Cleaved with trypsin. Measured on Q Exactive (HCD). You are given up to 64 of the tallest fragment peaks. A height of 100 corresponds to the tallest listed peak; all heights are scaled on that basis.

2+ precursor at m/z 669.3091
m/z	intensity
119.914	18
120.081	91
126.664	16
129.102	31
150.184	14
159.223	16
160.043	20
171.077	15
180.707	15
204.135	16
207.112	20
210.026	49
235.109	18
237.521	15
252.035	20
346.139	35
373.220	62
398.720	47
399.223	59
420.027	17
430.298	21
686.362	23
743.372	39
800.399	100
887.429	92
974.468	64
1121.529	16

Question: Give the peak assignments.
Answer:
y3 +PTR	373.22
y7	686.36
y8 +G	743.37
y9 +G	800.40
y10 +S	887.43
y11 +S	974.47
y12 +F	1121.53
b3-H2O	346.14
SF-CO internal	207.11
SF internal	235.11
F immonium	120.08

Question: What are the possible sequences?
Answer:
- ESFSSGGGGAQPTR - 99%

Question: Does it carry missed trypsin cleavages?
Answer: No site was missed.

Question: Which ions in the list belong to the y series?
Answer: y3, y7, y8, y9, y10, y11 and y12.

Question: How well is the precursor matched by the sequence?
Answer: A theoretical m/z of 669.3077 puts the error at +2.2 ppm.

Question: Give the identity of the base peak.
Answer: m/z 800.399: y9, the last 9 residues (GGGGAQPTR), charge 1+.